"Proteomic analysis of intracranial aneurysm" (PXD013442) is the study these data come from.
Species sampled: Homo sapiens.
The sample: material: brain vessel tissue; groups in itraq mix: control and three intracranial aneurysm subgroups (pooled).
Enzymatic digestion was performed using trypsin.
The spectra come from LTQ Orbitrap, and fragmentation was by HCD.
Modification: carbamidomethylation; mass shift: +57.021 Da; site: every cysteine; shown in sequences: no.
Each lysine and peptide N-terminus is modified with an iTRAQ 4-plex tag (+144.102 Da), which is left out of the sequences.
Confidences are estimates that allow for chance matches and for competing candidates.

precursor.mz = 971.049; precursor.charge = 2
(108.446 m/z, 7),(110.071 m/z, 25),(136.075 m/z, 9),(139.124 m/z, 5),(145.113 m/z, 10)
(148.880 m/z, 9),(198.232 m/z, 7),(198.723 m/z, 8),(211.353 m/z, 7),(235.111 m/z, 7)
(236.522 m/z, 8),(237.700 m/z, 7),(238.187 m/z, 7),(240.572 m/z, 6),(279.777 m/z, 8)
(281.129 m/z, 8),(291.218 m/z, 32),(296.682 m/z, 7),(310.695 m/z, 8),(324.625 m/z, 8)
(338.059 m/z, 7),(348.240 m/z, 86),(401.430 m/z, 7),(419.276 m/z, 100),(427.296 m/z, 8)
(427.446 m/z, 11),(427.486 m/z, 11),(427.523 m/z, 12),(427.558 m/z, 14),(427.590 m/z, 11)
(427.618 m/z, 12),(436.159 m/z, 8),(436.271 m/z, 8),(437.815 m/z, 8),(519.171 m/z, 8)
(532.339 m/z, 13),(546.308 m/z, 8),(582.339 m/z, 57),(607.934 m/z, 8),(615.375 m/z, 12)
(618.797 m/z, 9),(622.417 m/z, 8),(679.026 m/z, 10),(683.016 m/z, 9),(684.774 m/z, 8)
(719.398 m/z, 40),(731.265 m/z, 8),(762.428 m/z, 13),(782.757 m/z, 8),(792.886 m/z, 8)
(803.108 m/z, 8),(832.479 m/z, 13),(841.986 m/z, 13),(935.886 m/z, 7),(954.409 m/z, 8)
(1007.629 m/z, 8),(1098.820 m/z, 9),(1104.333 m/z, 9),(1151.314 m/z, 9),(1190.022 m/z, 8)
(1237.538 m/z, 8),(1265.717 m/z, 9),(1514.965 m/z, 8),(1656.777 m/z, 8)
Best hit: DKTEFSIIHYAGK
Est. probability: 99%
Modified residues: only the fixed ones
Calculated mass: 1940.0733 Da
Bond coverage: 8 of 12
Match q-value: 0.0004
From protein: Myosin-11 (MYH11, P35749)
Ion assignments:
(108.446 m/z, 7) [unassigned],(110.071 m/z, 25) [immonium H],(136.075 m/z, 9) [immonium Y],(139.124 m/z, 5) [unassigned],(145.113 m/z, 10) [unassigned]
(148.880 m/z, 9) [unassigned],(198.232 m/z, 7) [unassigned],(198.723 m/z, 8) [unassigned],(211.353 m/z, 7) [unassigned],(235.111 m/z, 7) [internal FS]
(236.522 m/z, 8) [unassigned],(237.700 m/z, 7) [unassigned],(238.187 m/z, 7) [unassigned],(240.572 m/z, 6) [unassigned],(279.777 m/z, 8) [unassigned]
(281.129 m/z, 8) [unassigned],(291.218 m/z, 32) [y1],(296.682 m/z, 7) [unassigned],(310.695 m/z, 8) [unassigned],(324.625 m/z, 8) [unassigned]
(338.059 m/z, 7) [unassigned],(348.240 m/z, 86) [y2],(401.430 m/z, 7) [unassigned],(419.276 m/z, 100) [y3],(427.296 m/z, 8) [unassigned]
(427.446 m/z, 11) [unassigned],(427.486 m/z, 11) [unassigned],(427.523 m/z, 12) [unassigned],(427.558 m/z, 14) [unassigned],(427.590 m/z, 11) [unassigned]
(427.618 m/z, 12) [unassigned],(436.159 m/z, 8) [unassigned],(436.271 m/z, 8) [unassigned],(437.815 m/z, 8) [unassigned],(519.171 m/z, 8) [unassigned]
(532.339 m/z, 13) [b2],(546.308 m/z, 8) [b7-18^2],(582.339 m/z, 57) [y4],(607.934 m/z, 8) [unassigned],(615.375 m/z, 12) [b3-18]
(618.797 m/z, 9) [unassigned],(622.417 m/z, 8) [unassigned],(679.026 m/z, 10) [unassigned],(683.016 m/z, 9) [unassigned],(684.774 m/z, 8) [unassigned]
(719.398 m/z, 40) [y5],(731.265 m/z, 8) [unassigned],(762.428 m/z, 13) [b4],(782.757 m/z, 8) [unassigned],(792.886 m/z, 8) [unassigned]
(803.108 m/z, 8) [unassigned],(832.479 m/z, 13) [y6],(841.986 m/z, 13) [unassigned],(935.886 m/z, 7) [unassigned],(954.409 m/z, 8) [unassigned]
(1007.629 m/z, 8) [unassigned],(1098.820 m/z, 9) [unassigned],(1104.333 m/z, 9) [unassigned],(1151.314 m/z, 9) [unassigned],(1190.022 m/z, 8) [unassigned]
(1237.538 m/z, 8) [unassigned],(1265.717 m/z, 9) [unassigned],(1514.965 m/z, 8) [unassigned],(1656.777 m/z, 8) [unassigned]